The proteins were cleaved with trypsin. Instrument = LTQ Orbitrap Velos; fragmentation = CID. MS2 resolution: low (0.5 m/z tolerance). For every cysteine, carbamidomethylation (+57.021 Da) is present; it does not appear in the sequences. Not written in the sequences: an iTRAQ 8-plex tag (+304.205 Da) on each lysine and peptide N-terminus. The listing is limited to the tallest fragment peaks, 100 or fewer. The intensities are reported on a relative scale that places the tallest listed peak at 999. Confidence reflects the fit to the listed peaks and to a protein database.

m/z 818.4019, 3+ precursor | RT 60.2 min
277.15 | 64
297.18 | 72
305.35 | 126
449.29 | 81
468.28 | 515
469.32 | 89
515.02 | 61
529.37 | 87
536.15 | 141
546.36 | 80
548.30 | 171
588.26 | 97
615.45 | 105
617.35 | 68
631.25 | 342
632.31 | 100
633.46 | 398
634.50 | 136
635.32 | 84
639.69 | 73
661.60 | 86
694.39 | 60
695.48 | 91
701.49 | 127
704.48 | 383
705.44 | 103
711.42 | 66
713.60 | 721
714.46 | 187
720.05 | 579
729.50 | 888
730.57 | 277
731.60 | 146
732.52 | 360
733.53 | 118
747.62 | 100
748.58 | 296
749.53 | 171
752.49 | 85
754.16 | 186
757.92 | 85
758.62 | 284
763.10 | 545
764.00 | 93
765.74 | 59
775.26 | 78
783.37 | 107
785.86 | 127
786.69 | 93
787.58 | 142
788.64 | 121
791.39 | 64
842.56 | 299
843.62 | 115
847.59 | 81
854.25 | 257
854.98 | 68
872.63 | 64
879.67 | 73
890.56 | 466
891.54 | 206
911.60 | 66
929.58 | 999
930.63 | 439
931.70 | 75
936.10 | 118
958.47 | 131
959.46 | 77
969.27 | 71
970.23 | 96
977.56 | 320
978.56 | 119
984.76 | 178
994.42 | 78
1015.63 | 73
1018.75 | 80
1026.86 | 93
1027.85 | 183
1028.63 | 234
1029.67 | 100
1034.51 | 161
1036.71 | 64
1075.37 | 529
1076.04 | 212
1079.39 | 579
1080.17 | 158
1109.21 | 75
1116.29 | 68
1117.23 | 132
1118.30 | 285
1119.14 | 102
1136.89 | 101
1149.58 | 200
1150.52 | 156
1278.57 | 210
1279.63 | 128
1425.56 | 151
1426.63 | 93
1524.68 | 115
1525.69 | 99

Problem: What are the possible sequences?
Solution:
#1 YYTSASGDEM[Oxidation]VSLKDY, probability 0.99

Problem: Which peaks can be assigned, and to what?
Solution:
mz,ion
297.18,y2
729.50,y3
842.56,y4
929.58,y5
1028.63,y6
515.02,y6^2+
468.28,b1
732.52,b3
890.56,b5
977.56,b6
1034.51,b7
1149.58,b8
1278.57,b9
713.60,b10^2+
1524.68,b11
763.10,b11^2+
1079.39,b14^2+
1136.89,b15^2+
711.42,y3-H2O
911.60,y5-H2O
872.63,b5-H2O
704.48,a3
791.39,a4
631.25,b2 or b9-H2O^2+
469.32,b1 isotope
730.57,y3 isotope
733.53,b3 isotope
843.62,y4 isotope
891.54,b5 isotope
930.63,y5 isotope
978.56,b6 isotope
1029.67,y6 isotope
1150.52,b8 isotope
1279.63,b9 isotope
1525.69,b11 isotope

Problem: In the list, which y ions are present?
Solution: y2, y3, y4, y5 and y6.

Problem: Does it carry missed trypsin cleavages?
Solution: Missed cleavage count: 1; located after K14.

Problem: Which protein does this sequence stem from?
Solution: Heat shock protein HSP 90-alpha (Hsp90aa1, P82995, Rattus norvegicus), residues 466 to 481; it is shared, with other genes numbering 1.